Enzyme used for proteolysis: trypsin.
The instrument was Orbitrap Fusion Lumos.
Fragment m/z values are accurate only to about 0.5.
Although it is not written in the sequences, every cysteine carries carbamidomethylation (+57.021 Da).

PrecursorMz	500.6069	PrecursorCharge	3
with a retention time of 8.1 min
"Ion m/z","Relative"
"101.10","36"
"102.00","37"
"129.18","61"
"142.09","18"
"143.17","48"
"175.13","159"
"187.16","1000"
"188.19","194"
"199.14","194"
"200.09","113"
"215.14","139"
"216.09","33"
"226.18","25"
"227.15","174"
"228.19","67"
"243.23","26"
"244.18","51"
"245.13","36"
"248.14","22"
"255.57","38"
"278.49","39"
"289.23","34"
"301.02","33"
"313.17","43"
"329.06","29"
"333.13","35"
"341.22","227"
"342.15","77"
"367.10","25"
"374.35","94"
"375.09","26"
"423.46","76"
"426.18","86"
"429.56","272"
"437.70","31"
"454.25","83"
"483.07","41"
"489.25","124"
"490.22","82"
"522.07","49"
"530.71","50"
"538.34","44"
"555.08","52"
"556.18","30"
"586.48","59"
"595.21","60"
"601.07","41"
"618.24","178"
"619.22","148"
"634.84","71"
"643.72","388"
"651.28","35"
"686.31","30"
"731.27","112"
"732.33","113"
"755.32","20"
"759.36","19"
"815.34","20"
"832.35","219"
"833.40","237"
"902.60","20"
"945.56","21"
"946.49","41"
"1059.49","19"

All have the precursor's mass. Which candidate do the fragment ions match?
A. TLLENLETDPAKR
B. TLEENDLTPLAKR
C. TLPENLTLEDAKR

Answer: C

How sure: near certain, 99%
Ion assignments:
* 175.13 = y1
* 187.16 = a2
* 215.14 = b2
* 374.35 = y3
* 429.56 = y11+++
* 489.25 = y4
* 618.24 = y5
* 643.72 = y11++
* 651.28 = b6-NH3
* 731.27 = y6
* 832.35 = y7
* 945.56 = y8
* 1059.49 = y9